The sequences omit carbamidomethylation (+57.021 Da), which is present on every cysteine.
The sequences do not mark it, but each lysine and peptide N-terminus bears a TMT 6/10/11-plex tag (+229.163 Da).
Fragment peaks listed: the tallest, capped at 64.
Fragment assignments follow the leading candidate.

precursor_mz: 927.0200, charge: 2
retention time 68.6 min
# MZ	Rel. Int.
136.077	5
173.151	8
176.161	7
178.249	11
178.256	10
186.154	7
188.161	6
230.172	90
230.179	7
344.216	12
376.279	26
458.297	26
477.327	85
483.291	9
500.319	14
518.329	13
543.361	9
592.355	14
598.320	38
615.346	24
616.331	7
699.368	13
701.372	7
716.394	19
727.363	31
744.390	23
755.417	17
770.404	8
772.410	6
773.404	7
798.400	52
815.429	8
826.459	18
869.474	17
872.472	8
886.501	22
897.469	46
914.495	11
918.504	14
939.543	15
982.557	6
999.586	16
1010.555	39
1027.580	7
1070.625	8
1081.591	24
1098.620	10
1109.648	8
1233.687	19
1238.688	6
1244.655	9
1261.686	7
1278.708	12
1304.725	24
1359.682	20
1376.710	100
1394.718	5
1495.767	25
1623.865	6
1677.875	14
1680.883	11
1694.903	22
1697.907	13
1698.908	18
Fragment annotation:
- 376.279: y1 +K
- 477.327: y2 +T
- 592.355: y3 +D
- 755.417: y4 +Y
- 826.459: y5 +A
- 939.543: y6 +L
- 1109.648: y8 +AV
- 1238.688: y9 +E
- 344.216: b1 +N
- 500.319: b2 +R
- 615.346: b3 +D
- 744.390: b4 +E
- 815.429: b5 +A
- 914.495: b6 +V
- 1027.580: b7 +L
- 1098.620: b8 +A
- 1261.686: b9 +Y
- 1376.710: b10 +D
- 483.291: b2-17
- 598.320: b3-17
- 727.363: b4-17
- 798.400: b5-17
- 897.469: b6-17
- 1010.555: b7-17
- 1081.591: b8-17
- 1244.655: b9-17
- 1359.682: b10-17
- 716.394: a4
- 886.501: a6
- 999.586: a7
- 1070.625: a8
- 1233.687: a9
- 918.504: parent-17^2
- 136.077: Y immonium
- 230.172: cleaved tag
Candidate: NRDEAVLAYDTK (0.99)
PTMs: only the fixed ones; Molecular formula: C75[13C]8H135N19[15N]2O26; Monoisotopic mass: 1852.0096 Da; Error: +8.5 ppm; Explained intensity: 72%; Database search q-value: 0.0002; Protein match: DNA-directed RNA polymerase subunit beta' (rpoC, Q250N9); Position in protein: 524-535; Species: Desulfitobacterium hafniense; Observed mass: 1852.025 Da; Residues whose order the peaks leave open: none

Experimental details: In terms of species, the sample is from Desulfitobacterium hafniense DCB-2. The sample: strain: DCB-2; material: cells; extract: OFF-Gel peptide fraction; fraction: 02. The enzyme used for digestion was trypsin. Fragment spectra were generated by HCD and measured on Orbitrap Fusion Lumos.